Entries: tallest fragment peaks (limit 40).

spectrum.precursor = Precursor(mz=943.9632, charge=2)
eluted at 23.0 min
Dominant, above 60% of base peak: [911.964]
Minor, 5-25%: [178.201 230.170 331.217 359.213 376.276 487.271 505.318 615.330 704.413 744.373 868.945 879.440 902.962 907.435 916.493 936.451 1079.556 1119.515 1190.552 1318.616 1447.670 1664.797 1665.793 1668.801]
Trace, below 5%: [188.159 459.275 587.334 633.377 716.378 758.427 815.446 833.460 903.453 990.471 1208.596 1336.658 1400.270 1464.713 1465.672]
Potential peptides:
1) (+229.16)-EQQEYM(+15.99)EAQEK(+229.16) (confidence 99%)
PTMs: a TMT 6/10/11-plex tag on the N-terminus, oxidation on M6 and a TMT 6/10/11-plex tag on K11
Chemical formula: C74[13C]8H129N17[15N]2O29S
Monoisotopic mass: 1885.9133 Da
Mass error: -0.8 ppm
Explained intensity: 77%
Cleavages seen: 10 of 10
Observed mass: 1885.912 Da
Order taken from the database: none
Identified fragments: 230.17 = tag ion; 331.22 = a1; 359.21 = b1; 376.28 = y1; 459.28 = a2; 487.27 = b2; 505.32 = y2; 587.33 = a3; 615.33 = b3; 633.38 = y3; 704.41 = y4; 716.38 = a4; 744.37 = b4; 815.45 = y5-H2O; 833.46 = y5; 879.44 = a5; 907.44 = b5; 911.96 = precursor-CH4SO++; 916.49 = y6-CH4SO; 990.47 = b6-CH4SO; 1079.56 = y7-CH4SO; 1119.52 = b7-CH4SO; 1190.55 = b8-CH4SO; 1208.60 = y8-CH4SO; 1318.62 = b9-CH4SO; 1336.66 = y9-CH4SO; 1464.71 = y10-CH4SO

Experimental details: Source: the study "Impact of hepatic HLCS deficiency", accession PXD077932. The sample was prepared from Mus musculus. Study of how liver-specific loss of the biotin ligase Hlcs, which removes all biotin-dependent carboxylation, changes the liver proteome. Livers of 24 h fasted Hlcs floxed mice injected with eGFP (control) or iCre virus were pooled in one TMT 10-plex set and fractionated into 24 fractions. The sample: run type: fraction series; material: liver; genotype: Hlcs floxed; time: 24 h fasted; tmt mix: eGFP-injected control and iCre-injected Hlcs liver knockout; fraction: 2. Cleavage enzyme: trypsin. Fragmentation by HCD; spectra measured on Orbitrap Fusion Lumos.